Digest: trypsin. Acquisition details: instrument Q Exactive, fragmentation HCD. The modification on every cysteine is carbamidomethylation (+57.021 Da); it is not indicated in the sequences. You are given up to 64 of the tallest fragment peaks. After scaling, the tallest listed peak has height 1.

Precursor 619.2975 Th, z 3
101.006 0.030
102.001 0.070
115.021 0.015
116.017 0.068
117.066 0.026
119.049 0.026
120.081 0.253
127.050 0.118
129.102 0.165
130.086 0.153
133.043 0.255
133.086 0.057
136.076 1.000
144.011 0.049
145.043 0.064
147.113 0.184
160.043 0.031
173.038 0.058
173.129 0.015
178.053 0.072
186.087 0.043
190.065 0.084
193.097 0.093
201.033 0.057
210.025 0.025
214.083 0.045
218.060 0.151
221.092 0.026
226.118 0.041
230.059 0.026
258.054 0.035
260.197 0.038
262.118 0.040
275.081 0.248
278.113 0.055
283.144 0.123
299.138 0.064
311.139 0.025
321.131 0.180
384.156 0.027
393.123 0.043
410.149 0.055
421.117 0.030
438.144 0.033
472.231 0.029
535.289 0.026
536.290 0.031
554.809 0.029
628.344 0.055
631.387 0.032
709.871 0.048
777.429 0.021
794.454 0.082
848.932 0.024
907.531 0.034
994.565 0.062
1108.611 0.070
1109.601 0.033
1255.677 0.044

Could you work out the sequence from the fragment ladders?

The precursor sits at m/z 619.2975 with charge 3+, so the neutral mass is 1854.871 Da.

We read the y series from the C-terminus, starting from water plus a proton (19.018):
y1 147.113: +128.095 = K
y2 260.197: +113.084 = L/I
y ion 631.387: +371.190 = a gap of unknown composition
y ion 794.454: +163.067 = Y
y ion 907.531: +113.077 = L/I
y ion 994.565: +87.034 = S
y ion 1108.611: +114.046 = N
y ion 1255.677: +147.066 = F
Delta (MH+ - last y): 600.20 = a gap of unknown composition

b series, read from the N-terminus, starting from a proton (1.007):
b2 218.060: +217.053 = a gap (could be C(+57.02) + G, in either order)
b3 275.081: +57.021 = G
b4 438.144: +163.063 = Y

b 438.144 plus y 1255.677 differs from the neutral mass plus two protons by 163.06 = Y

Putting the steps together: [217.053 Da]GYYFNSLY[371.190 Da]LK. This is not a full sequence. L is written for L/I.

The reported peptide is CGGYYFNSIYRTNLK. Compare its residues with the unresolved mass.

Gap 217.053 -> C(+57.02)G (217.052)
Gap 371.190 -> RTN (371.192)
Total: 1854.872 Da calculated, 1854.871 Da from the precursor.

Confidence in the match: 99%
Annotated peaks:
147.113 y1
260.197 y2
631.387 y5
794.454 y6
907.531 y7
994.565 y8
1108.611 y9
554.809 y9++
1255.677 y10
628.344 y10++
709.871 y11++
218.060 b2
275.081 b3
438.144 b4
129.102 y1-H2O
130.086 y1-NH3
777.429 y6-NH3
133.043 a1
190.065 a2
410.149 a4
193.097 GY-CO internal
221.092 GY internal
262.118 FN internal
278.113 GGY internal
283.144 YF-CO internal
311.139 YF internal
384.156 GYY internal
120.081 imm(F)
136.076 imm(Y)